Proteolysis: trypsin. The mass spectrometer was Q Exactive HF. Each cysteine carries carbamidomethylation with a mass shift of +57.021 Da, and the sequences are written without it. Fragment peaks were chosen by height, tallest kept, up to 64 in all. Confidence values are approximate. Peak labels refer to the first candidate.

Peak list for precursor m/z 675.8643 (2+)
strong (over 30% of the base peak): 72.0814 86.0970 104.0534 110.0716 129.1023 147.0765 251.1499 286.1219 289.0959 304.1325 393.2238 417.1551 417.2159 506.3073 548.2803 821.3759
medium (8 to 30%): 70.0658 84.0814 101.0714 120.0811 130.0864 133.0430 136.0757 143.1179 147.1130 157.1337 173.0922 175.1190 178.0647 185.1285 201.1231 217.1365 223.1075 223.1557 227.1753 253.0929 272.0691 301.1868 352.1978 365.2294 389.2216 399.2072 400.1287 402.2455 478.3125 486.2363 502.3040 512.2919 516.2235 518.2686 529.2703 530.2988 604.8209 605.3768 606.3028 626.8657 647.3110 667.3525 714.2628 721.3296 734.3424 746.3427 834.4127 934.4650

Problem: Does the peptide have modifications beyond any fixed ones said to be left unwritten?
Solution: None to report.

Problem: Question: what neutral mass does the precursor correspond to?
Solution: Multiplying (m/z − 1.00728) by 2 gives a neutral mass of 1349.714 Da.

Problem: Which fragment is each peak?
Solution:
175.1190	y1
402.2455	y3
746.3427	y6
548.2803	y9^2
604.8209	y10^2
393.2238	b4
506.3073	b5
605.3768	b6
365.2294	a4
478.3125	a5
667.3525	prec-NH3^2
72.0814	V immonium
86.0970	L/I immonium
110.0716	H immonium

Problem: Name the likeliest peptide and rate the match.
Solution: AALHLVNDDINR
Match confidence: strong, 90%

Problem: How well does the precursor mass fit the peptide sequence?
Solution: The calculated m/z equals 675.8599; accordingly, the error equals +6.6 ppm.

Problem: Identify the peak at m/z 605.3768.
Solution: The ion at m/z 605.3768 is b6, corresponding to the first 6 residues (AALHLV), charge 1+.